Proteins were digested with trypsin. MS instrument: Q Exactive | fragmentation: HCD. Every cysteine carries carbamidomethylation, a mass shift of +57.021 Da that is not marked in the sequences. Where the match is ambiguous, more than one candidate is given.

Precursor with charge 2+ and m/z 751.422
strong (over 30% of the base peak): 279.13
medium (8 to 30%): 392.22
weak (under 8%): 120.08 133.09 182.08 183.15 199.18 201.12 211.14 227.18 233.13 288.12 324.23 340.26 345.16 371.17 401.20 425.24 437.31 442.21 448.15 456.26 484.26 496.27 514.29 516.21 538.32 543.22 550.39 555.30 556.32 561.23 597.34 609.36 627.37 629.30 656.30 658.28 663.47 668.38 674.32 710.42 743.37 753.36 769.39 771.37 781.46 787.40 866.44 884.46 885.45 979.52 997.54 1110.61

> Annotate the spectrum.
182.08 = y1+ | 279.13 = y2+ | 392.22 = y3+ | 227.18 = b2+ | 340.26 = b3+ | 627.37 = b6+ | 787.40 = b7+ | 884.46 = b8+ | 997.54 = b9+ | 1110.61 = b10+ | 538.32 = b5-H2O+ | 609.36 = b6-H2O+ | 769.39 = b7-H2O+ | 866.44 = b8-H2O+ | 979.52 = b9-H2O+ | 199.18 = a2+ | 183.15 = int PL-CO | 201.12 = int LS | 211.14 = int PL | 288.12 = int SEA | 324.23 = int PLI | 371.17 = int CPL | 401.20 = int LSEA | 437.31 = int PLIL | 442.21 = int ACPL | 448.15 = int SEAC | 484.26 = int CPLI

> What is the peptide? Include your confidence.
{"LLLSEACPLILPY": 0.99}

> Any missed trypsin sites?
Zero missed sites.

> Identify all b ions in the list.
b2, b3, b6, b7, b8, b9 and b10.